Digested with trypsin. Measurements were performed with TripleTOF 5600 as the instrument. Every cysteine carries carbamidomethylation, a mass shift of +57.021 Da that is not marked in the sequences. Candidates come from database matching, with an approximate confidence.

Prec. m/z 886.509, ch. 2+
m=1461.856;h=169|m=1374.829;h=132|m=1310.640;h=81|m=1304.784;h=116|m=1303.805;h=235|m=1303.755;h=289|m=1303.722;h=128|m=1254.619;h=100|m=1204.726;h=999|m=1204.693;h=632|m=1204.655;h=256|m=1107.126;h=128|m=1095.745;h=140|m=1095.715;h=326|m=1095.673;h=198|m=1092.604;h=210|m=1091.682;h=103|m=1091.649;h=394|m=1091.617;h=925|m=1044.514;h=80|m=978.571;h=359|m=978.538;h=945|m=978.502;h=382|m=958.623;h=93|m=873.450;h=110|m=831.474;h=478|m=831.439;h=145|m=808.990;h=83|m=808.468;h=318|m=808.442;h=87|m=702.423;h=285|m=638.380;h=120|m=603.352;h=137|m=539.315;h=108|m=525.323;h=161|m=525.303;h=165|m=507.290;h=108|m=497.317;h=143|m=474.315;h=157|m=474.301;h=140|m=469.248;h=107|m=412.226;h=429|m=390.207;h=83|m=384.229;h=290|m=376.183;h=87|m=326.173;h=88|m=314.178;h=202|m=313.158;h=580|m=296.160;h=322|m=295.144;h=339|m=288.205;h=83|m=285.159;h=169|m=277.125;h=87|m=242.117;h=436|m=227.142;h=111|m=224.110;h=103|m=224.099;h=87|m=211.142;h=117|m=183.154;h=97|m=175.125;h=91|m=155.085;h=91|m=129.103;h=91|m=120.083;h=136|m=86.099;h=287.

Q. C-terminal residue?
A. The residue is arginine (R).

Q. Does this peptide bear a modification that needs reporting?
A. No, none.

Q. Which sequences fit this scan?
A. GVPGSAVLLFEVELVSR (confidence 99%)

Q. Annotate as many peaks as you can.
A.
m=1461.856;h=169 y13+|m=1374.829;h=132 y12+|m=1310.640;h=81 n/a|m=1304.784;h=116 n/a|m=1303.805;h=235 n/a|m=1303.755;h=289 y11+|m=1303.722;h=128 n/a|m=1254.619;h=100 n/a|m=1204.726;h=999 n/a|m=1204.693;h=632 y10+|m=1204.655;h=256 n/a|m=1107.126;h=128 n/a|m=1095.745;h=140 n/a|m=1095.715;h=326 n/a|m=1095.673;h=198 n/a|m=1092.604;h=210 n/a|m=1091.682;h=103 n/a|m=1091.649;h=394 n/a|m=1091.617;h=925 y9+|m=1044.514;h=80 n/a|m=978.571;h=359 n/a|m=978.538;h=945 y8+|m=978.502;h=382 n/a|m=958.623;h=93 n/a|m=873.450;h=110 n/a|m=831.474;h=478 y7+|m=831.439;h=145 n/a|m=808.990;h=83 n/a|m=808.468;h=318 y15++|m=808.442;h=87 n/a|m=702.423;h=285 y6+|m=638.380;h=120 n/a|m=603.352;h=137 y5+|m=539.315;h=108 n/a|m=525.323;h=161 n/a|m=525.303;h=165 n/a|m=507.290;h=108 n/a|m=497.317;h=143 n/a|m=474.315;h=157 n/a|m=474.301;h=140 y4+|m=469.248;h=107 b6+|m=412.226;h=429 int. PGSAV|m=390.207;h=83 int. LFE|m=384.229;h=290 n/a|m=376.183;h=87 n/a|m=326.173;h=88 n/a|m=314.178;h=202 n/a|m=313.158;h=580 n/a|m=296.160;h=322 n/a|m=295.144;h=339 n/a|m=288.205;h=83 n/a|m=285.159;h=169 n/a|m=277.125;h=87 n/a|m=242.117;h=436 int. PGS|m=227.142;h=111 n/a|m=224.110;h=103 n/a|m=224.099;h=87 n/a|m=211.142;h=117 n/a|m=183.154;h=97 n/a|m=175.125;h=91 n/a|m=155.085;h=91 n/a|m=129.103;h=91 a2+|m=120.083;h=136 immonium F|m=86.099;h=287 immonium L/I.

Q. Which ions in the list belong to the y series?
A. y4, y5, y6, y7, y8, y9, y10, y11, y12, y13 and y15.

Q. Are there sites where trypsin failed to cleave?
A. The peptide contains none.

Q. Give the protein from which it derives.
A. Peptidyl-prolyl cis-trans isomerase FKBP10 (FKBP10, Q96AY3), residues 469 to 485.

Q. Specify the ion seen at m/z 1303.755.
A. That's y11+ at m/z 1303.755, in other words the last 11 residues (VLLFEVELVSR), charge 1+.